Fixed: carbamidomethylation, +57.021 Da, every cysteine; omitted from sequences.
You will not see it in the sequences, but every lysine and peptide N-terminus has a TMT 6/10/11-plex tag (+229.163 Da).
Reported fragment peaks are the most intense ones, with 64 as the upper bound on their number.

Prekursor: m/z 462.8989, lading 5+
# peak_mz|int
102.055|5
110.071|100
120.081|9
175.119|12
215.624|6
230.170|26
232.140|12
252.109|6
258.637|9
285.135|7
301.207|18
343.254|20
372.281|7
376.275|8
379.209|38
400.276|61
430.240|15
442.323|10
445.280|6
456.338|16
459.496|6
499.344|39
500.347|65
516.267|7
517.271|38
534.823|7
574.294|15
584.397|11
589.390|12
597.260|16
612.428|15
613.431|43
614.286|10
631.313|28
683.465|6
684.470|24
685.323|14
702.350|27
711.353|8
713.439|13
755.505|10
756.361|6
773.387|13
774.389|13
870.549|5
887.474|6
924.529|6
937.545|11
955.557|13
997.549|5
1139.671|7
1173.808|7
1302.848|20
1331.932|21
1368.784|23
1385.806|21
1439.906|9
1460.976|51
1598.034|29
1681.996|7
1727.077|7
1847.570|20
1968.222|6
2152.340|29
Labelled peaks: imm(E) at 102.055 | imm(H) at 110.071 | intact tag at 230.170 | b1 at 343.254 | y1 at 376.275 | b2 at 456.338 | prec-NH3^5 at 459.496 | b3 at 584.397 | b4 at 713.439 | y5 at 1331.932 | y6 at 1460.976 | y7 at 1598.034 | y8 at 1727.077 | y10 at 1968.222
Match: ILQEHEQIKKK (99%)
PTMs: only the fixed ones
Bonds covered: 7 of 10
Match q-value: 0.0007
Protein match: Eukaryotic translation initiation factor 3 subunit A (EIF3A, Q14152)
Location: 624-634
Precursor neutral mass: 2309.458 Da
Order taken from the database: Q7-K10

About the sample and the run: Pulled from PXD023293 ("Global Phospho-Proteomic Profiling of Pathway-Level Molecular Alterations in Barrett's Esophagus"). The biological source of the sample is Homo sapiens. Sample conditions: material: esophageal biopsy; multiplexed: Barrett's esophagus, paired adjacent normal and non-Barrett's control biopsies. The peptides come from proteins digested with trypsin. Instrument | Q Exactive HF-X. The peak lists were processed by MaxQuant, which moves fragments of known charge to their 1+ m/z.